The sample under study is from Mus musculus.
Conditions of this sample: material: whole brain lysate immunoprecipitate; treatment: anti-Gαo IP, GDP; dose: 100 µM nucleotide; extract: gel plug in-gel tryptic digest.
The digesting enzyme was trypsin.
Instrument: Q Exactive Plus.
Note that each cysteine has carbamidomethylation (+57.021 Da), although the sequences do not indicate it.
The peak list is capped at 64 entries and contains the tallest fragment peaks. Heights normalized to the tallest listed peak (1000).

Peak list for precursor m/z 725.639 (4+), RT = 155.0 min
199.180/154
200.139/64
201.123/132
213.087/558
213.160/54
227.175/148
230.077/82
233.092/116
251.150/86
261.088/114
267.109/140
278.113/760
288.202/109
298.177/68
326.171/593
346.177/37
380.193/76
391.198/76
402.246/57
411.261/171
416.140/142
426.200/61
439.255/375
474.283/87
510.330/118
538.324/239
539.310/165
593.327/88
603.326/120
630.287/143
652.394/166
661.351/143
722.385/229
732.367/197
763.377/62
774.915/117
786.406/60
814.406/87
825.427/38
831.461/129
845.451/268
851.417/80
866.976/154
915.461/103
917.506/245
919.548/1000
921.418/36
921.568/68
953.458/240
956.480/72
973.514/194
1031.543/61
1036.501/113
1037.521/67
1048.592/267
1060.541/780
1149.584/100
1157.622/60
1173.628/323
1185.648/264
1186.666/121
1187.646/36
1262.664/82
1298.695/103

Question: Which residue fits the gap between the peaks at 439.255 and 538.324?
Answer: The observed gap, 99.069, agrees with the residue mass of valine (V), 99.068.

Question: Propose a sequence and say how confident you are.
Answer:
- PDILVGENDLTALSYLHEPAVLHNLR, very strong

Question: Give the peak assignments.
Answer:
internal IL-CO	199.180
internal LS	201.123
b2	213.087
internal LV	213.160
internal IL	227.175
internal ND	230.077
internal LH	251.150
internal HE	267.109
y2	288.202
a3	298.177
b3	326.171
internal LHE	380.193
y3	402.246
a4	411.261
internal GEND	416.140
b4	439.255
a5	510.330
b5	538.324
y4	539.310
y10^2	593.327
y5	652.394
y13^2	774.915
y14^2	831.461
y15^2	866.976
y16^2	917.506
y8	919.548
b9	953.458
y9	1048.592
b11-H2O	1149.584
y10	1185.648

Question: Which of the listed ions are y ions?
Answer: y2, y3, y4, y5, y8, y9, y10, y13, y14, y15 and y16.